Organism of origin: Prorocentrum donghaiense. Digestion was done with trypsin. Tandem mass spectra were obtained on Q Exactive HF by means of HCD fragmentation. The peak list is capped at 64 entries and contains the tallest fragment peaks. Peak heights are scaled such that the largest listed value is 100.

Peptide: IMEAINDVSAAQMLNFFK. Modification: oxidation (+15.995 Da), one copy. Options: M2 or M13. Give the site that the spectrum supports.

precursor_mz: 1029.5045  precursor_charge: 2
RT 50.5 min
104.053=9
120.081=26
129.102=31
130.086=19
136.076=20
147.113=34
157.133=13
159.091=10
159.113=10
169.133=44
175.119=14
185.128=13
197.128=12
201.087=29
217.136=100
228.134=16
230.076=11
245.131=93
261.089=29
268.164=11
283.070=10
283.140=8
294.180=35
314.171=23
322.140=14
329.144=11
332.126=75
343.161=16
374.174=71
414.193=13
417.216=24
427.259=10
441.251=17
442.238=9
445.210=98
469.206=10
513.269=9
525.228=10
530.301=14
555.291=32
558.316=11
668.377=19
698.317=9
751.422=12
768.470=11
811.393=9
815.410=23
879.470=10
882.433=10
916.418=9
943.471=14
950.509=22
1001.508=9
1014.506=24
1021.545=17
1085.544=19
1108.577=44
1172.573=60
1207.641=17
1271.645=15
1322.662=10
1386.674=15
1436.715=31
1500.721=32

Result: site M13, IMEAINDVSAAQM[+15.9949]LNFFK. It is M13, and not M2, that fits b2 at 245.131, b3 at 374.174 and b4 at 445.210.

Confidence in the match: 99%
Fragment matches: M immonium (104.05), F immonium (120.08), y1-H2O (129.10), y1-NH3 (130.09), y1 (147.11), internal AI-CO (157.13), internal AI (185.13), internal EA (201.09), a2 (217.14), internal IN (228.13), internal ND (230.08), b2 (245.13), internal ME (261.09), y2 (294.18), internal EAI (314.17), internal NDV (329.14), internal MEA (332.13), internal IND (343.16), b3 (374.17), a4 (417.22), y3 (441.25), b4 (445.21), y4 (555.29), y5 (668.38), y6 (815.41), y7-CH4SO (879.47), y7 (943.47), y8-CH4SO (950.51), y8 (1014.51), y9-CH4SO (1021.55), y9 (1085.54), y10-CH4SO (1108.58), y10 (1172.57), y11-CH4SO (1207.64), y11 (1271.65), y12 (1386.67), y13-CH4SO (1436.72), y13 (1500.72)